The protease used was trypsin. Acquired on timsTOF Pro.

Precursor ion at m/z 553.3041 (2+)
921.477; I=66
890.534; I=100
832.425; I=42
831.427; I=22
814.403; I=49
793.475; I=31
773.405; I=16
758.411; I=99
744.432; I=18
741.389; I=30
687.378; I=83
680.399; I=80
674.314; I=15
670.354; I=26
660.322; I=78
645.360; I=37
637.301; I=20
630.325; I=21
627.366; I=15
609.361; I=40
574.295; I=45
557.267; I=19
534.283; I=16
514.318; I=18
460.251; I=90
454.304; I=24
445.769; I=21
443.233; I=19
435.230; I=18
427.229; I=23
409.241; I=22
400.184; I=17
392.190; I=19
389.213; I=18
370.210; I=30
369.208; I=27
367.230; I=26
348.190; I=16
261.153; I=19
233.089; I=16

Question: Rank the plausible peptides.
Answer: AIYALNAQNK [very strong]

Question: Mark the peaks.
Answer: y2 at 261.15, y3 at 389.21, y4 at 460.25, y5 at 574.30, y6 at 687.38, y7 at 758.41, y8 at 921.48, b3 at 348.19, y5-NH3 at 557.27, y6-NH3 at 670.35, y7-NH3 at 741.39, ALNA internal at 370.21, LNAQ internal at 427.23

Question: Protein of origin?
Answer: Complement 4B (Chido blood group) (LOC110506677, A0A8K9V0M4, Oncorhynchus mykiss), residues 589 to 598 (shared; other genes: 7).

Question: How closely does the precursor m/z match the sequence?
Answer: The mass error is +0.8 ppm, as the calculated m/z is 553.3037.